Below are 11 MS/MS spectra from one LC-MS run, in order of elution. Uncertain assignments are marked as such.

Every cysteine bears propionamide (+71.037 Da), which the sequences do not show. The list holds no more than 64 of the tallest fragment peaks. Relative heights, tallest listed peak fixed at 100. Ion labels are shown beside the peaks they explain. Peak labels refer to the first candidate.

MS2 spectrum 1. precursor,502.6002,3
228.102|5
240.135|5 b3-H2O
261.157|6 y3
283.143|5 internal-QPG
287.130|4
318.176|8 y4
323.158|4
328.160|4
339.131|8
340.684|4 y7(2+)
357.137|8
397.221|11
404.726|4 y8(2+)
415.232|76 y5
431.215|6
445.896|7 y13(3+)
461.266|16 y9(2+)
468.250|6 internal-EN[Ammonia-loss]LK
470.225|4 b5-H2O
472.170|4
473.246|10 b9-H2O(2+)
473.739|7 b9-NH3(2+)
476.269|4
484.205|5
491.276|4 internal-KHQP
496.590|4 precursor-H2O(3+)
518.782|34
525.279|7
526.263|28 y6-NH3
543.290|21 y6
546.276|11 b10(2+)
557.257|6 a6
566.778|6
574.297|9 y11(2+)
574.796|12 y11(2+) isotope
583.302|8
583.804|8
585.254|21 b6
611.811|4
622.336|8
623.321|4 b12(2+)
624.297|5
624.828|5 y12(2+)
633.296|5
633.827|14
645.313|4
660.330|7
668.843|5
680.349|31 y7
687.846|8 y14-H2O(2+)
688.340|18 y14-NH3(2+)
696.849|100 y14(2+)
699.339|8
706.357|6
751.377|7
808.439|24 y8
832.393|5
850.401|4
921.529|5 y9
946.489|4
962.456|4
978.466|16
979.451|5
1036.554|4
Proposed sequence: IGSTEN[Ammonia-loss]LKHQPGGGK
Estimated confidence: fair, 75%
Lower-ranked matches: something else (speculative, 25%)

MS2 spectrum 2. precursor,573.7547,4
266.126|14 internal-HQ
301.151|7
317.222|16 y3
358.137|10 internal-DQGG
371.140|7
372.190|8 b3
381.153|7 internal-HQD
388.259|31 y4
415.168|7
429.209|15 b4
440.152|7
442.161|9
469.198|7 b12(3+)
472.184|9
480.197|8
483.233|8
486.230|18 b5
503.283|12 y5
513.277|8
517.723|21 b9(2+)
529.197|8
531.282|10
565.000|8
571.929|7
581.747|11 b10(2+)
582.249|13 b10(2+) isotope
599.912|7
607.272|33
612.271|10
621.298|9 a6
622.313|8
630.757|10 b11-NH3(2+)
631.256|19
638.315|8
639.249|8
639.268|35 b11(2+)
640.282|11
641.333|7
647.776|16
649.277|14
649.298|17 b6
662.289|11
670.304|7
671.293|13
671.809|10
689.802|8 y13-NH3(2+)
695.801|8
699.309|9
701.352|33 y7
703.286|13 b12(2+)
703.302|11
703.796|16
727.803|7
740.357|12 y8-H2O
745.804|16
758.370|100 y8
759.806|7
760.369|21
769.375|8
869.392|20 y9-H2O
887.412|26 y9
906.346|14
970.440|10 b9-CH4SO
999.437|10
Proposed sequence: KDQGGYTM[Oxidation]HQDQEGDT[Dehydrated]DAGLK
Estimated confidence: tentative, 50%
Lower-ranked matches: KDQGGYTM[Oxidation]HQDQEGD[Dehydrated]TDAGLK (speculative, 35%); something else (speculative, 15%)
Too few site-determining ions to place the modification firmly.

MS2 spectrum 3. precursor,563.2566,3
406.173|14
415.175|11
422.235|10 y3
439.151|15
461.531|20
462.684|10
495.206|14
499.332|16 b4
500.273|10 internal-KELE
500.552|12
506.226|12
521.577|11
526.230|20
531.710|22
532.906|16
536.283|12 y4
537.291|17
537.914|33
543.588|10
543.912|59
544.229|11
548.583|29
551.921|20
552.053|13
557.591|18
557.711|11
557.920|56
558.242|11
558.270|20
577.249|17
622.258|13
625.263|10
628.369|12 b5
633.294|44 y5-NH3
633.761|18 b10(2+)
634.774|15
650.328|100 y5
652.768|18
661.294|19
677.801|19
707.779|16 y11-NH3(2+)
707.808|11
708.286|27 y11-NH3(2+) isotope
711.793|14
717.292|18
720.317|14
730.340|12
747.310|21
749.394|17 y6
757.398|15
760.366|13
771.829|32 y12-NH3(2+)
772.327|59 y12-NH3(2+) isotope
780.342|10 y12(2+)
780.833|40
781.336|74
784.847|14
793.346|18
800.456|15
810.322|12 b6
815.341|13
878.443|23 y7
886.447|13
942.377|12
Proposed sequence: KKELEEEVNNFQK, carrying an iron(III) ion in place of three protons (+52.911 Da) at an undetermined site
Estimated confidence: good, 90%
Lower-ranked matches: nothing close

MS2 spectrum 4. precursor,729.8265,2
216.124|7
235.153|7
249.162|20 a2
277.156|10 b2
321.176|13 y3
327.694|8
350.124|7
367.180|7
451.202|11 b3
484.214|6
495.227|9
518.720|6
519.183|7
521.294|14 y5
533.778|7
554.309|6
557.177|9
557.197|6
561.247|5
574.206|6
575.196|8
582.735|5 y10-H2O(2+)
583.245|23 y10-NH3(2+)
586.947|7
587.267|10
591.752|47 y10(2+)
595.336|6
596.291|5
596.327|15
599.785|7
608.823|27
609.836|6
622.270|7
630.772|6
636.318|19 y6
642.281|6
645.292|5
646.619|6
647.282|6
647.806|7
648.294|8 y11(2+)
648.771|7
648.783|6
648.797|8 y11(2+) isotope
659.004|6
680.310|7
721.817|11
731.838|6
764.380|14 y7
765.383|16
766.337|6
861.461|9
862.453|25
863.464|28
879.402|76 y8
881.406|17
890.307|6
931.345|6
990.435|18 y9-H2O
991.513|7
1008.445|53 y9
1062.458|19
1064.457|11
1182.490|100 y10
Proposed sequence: YICEN[Deamidated]QDSISSK
Estimated confidence: firm, 98%
Lower-ranked matches: nothing close

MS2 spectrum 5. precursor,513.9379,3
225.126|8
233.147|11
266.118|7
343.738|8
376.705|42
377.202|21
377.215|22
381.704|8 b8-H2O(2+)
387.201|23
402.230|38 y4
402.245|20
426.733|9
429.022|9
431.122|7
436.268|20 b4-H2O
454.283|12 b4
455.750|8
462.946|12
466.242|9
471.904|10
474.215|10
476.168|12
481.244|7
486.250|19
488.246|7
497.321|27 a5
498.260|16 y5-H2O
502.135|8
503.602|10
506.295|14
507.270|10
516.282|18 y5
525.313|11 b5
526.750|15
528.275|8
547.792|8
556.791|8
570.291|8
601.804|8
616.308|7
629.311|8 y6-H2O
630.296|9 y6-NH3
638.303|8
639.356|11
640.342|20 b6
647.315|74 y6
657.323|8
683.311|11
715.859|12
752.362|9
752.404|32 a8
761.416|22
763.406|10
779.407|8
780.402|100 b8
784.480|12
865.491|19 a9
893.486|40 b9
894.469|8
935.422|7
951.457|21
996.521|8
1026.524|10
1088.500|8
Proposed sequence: RPISADS[Dehydrated]AIMNPASK
Estimated confidence: good, 85%
Lower-ranked matches: something else (speculative, 15%)

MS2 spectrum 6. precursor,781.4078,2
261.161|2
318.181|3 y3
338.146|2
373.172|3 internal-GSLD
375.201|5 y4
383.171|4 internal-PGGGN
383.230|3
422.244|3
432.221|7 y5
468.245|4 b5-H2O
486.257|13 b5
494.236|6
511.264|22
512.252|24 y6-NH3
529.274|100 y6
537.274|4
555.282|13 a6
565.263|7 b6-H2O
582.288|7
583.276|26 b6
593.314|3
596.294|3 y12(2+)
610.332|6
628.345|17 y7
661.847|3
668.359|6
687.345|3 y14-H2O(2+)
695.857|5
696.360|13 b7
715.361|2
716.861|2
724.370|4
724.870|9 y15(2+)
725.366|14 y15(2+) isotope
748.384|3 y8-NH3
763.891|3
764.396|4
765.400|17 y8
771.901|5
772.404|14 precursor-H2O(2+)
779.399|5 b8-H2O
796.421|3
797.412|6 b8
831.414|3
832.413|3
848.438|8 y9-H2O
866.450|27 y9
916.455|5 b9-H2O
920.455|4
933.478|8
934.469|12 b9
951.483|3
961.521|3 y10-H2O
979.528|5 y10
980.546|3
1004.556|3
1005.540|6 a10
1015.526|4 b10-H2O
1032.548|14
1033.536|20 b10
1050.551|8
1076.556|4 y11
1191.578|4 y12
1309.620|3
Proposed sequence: IGSLDN[Ammonia-loss]ITHVPGGGNK
Estimated confidence: good, 90%
Lower-ranked matches: nothing close

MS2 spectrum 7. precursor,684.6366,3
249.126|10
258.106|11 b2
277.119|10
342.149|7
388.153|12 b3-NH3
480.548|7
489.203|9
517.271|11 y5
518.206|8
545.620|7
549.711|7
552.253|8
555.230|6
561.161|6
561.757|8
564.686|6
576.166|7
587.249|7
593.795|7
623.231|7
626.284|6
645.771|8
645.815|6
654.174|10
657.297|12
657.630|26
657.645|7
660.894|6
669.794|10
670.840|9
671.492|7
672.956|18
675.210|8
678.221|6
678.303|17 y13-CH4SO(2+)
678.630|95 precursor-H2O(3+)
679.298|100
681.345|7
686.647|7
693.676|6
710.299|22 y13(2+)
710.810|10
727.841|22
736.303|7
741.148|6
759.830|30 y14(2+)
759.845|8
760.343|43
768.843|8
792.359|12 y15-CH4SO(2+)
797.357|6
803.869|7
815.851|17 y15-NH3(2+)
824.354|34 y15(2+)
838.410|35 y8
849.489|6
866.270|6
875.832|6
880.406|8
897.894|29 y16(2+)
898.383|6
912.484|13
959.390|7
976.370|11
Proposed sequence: QEFEVM[Oxidation]ED[Dehydrated]HAGTYGLGDR
Estimated confidence: speculative, 20%
Lower-ranked matches: QEFEVM[Oxidation]E[Dehydrated]DHAGTYGLGDR (speculative, 15%); something else (fair, 65%)
Too few site-determining ions to place the modification firmly.

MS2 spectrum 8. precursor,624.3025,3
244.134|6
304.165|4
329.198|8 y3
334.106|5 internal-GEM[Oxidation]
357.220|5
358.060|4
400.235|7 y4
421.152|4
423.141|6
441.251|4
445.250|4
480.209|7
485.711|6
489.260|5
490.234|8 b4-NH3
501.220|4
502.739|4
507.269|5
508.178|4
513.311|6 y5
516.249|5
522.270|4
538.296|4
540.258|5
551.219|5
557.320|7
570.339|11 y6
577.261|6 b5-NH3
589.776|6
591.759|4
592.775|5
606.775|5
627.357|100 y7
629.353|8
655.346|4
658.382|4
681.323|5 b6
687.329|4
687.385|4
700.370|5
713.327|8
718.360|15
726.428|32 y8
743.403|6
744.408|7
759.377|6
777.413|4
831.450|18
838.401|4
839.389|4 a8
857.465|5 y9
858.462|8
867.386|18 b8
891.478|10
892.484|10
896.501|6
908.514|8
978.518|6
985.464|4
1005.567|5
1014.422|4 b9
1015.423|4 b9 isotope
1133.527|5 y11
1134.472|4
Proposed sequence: R[Deamidated]SYVSSGEM[Oxidation]MVGGLAPGR
Estimated confidence: fair, 65%
Lower-ranked matches: something else (speculative, 35%)

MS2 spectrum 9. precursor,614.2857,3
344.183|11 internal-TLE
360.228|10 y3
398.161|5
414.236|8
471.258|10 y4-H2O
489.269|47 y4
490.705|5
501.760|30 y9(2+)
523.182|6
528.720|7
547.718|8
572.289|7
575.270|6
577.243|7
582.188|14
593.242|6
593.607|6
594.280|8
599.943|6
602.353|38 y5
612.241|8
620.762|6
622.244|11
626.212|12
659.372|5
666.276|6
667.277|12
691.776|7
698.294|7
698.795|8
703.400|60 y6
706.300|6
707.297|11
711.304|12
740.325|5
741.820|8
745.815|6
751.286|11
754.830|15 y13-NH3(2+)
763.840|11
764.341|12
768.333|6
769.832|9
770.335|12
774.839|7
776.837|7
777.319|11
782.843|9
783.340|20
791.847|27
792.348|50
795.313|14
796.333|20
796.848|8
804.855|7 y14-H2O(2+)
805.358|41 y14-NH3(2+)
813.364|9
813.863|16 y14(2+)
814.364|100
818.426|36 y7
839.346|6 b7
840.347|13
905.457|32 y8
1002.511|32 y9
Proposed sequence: TITLEVEPSDTIENVK plus an iron(III) ion in place of three protons (+52.911 Da), site not determined
Estimated confidence: good, 90%
Lower-ranked matches: nothing close

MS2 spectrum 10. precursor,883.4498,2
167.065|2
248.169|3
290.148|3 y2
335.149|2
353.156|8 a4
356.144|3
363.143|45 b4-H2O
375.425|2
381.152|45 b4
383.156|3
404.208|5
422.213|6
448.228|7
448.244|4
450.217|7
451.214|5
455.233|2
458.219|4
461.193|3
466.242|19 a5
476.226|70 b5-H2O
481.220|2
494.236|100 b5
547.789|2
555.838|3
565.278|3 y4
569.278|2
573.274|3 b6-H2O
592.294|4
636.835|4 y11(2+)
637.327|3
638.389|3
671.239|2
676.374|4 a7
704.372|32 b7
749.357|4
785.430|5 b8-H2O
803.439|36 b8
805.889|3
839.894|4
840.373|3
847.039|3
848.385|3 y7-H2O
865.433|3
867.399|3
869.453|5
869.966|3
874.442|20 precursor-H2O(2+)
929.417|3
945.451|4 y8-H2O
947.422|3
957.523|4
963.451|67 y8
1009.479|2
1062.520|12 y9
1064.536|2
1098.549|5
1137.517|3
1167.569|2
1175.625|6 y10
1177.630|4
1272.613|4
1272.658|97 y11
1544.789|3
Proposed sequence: [Formyl]-HGGTIPIVPTAEFQDR
Estimated confidence: tentative, 40%
Lower-ranked matches: something else (tentative, 60%)

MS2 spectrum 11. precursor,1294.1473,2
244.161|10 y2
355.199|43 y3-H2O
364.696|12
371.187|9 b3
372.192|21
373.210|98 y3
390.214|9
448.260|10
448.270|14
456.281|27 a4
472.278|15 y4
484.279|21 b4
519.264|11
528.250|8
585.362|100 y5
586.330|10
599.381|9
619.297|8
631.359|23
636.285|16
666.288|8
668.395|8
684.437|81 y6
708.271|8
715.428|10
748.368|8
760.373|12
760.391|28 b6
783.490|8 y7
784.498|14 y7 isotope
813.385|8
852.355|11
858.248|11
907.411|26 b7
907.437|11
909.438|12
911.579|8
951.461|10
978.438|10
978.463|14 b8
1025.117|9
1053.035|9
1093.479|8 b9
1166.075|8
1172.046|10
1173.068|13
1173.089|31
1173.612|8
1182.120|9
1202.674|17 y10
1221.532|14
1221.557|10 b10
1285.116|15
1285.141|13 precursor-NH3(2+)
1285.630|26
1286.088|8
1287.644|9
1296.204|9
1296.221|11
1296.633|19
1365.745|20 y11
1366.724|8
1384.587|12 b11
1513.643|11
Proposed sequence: LEQLFEM[Oxidation]ADQYQYQVVLVEPK as its M+1 isotope
Estimated confidence: fair, 80%
Lower-ranked matches: LEQLFEM[Oxidation]ADQ[Deamidated]YQYQVVLVEPK (speculative, 10%)

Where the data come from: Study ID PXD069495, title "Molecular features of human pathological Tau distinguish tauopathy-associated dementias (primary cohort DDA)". The biological material was derived from Homo sapiens. Experimental condition: material: cerebral cortex; clinical group: Alzheimer disease; extract: sarkosyl-insoluble fraction. The peptides result from digestion with trypsin. Instrument: timsTOF Pro.